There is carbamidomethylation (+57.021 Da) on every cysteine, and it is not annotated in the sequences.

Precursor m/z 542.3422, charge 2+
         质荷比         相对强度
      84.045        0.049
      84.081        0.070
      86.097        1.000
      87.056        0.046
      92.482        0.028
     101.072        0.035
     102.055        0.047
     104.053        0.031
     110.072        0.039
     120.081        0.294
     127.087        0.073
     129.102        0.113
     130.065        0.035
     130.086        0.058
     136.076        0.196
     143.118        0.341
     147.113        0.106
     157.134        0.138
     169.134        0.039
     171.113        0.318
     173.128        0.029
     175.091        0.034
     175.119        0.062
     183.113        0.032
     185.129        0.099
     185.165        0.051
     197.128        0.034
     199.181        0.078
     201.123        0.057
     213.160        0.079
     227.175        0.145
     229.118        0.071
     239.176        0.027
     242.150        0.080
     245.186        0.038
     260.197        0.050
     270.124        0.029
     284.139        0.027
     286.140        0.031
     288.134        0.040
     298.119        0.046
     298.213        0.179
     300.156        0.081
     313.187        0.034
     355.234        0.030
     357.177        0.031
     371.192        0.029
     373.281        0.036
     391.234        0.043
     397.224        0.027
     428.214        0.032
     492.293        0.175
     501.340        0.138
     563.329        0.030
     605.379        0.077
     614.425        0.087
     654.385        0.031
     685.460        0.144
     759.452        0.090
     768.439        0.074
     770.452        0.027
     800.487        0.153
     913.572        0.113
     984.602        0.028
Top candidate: VALDALGALLK (very strong, 99%)
PTMs: none
Bond coverage: 9 of 10
Precursor neutral mass: 1082.670 Da
Residues whose order the peaks leave open: G7-A8
Matched peaks: imm K-NH3 = 84.081, imm L/I = 86.097, y1-H2O = 129.102, y1-NH3 = 130.086, a2 = 143.118, y1 = 147.113, AL-CO internal = 157.134, b2 = 171.113, AL internal = 185.129, LL-CO internal = 199.181, LD-CO internal = 201.123, LL internal = 227.175, LD internal = 229.118, ALG internal = 242.150, y2 = 260.197, ALL internal = 298.213, ALD internal = 300.156, ALGA internal = 313.187, LGAL internal = 355.234, DALG internal = 357.177, ALDA internal = 371.192, y3 = 373.281, y5 = 501.340, y6 = 614.425, y7 = 685.460, y8 = 800.487, y9 = 913.572, y10 = 984.602

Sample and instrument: Derived from Dicentrarchus labrax. Sample conditions: material: liver; time: 85 days of feeding. The peptides come from proteins digested with trypsin. Which instrument? Q Exactive.